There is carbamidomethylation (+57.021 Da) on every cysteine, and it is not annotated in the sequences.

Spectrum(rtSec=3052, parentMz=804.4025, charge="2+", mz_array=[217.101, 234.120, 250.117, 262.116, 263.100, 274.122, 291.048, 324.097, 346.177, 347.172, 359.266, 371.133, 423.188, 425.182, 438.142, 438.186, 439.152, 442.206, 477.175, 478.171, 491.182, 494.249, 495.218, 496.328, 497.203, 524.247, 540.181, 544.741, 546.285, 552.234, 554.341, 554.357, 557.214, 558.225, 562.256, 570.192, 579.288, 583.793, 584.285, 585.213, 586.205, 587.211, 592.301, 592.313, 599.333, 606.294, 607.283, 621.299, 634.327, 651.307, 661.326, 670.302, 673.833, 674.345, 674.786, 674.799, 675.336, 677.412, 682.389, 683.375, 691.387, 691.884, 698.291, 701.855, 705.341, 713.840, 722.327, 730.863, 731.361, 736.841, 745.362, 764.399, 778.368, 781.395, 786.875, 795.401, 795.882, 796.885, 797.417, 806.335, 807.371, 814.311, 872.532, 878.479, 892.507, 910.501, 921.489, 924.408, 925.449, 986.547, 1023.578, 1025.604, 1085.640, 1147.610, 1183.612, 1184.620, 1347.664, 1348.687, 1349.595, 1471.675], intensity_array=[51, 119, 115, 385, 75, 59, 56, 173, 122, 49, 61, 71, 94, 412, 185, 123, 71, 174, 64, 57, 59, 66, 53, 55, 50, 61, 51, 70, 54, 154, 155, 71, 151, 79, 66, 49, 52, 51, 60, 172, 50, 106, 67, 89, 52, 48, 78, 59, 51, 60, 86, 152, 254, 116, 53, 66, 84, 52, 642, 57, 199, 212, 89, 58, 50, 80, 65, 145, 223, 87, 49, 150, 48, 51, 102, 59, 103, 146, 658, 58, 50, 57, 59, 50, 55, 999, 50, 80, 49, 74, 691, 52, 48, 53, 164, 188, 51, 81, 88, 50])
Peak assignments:
359.266,y3
496.328,y4
682.389,y6
797.417,y7
910.501,y8
1023.578,y9
1183.612,y10
592.313,y10 2+
673.833,y11 2+
730.863,y12 2+
262.116,b2
425.182,b3
585.213,b4
698.291,b5
674.799,b11 2+
583.793,y10-NH3 2+
722.327,b12-H2O 2+
234.120,a2
557.214,a4
670.302,a5
795.401,precursor-H2O 2+
795.882,precursor-NH3 2+
274.122,internal CI
438.142,internal NYC
731.361,y12 2+ isotope
1184.620,y10 isotope
Interpretation: FNYCILDEGHVIK
Probability: 99%
Mods: only the fixed ones | Calculated mass: 1606.7814 Da | Matched intensity: 52% | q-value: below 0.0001 | Taxon: Homo sapiens | Neutral mass: 1606.790 Da | Residues the ladder does not order: E8-G9, I12-K13

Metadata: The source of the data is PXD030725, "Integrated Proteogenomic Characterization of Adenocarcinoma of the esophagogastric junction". The origin of the sample is Homo sapiens. Recorded for this sample: material: esophagogastric junction tissue. Proteolysis: trypsin. Spectra were acquired on autoflex.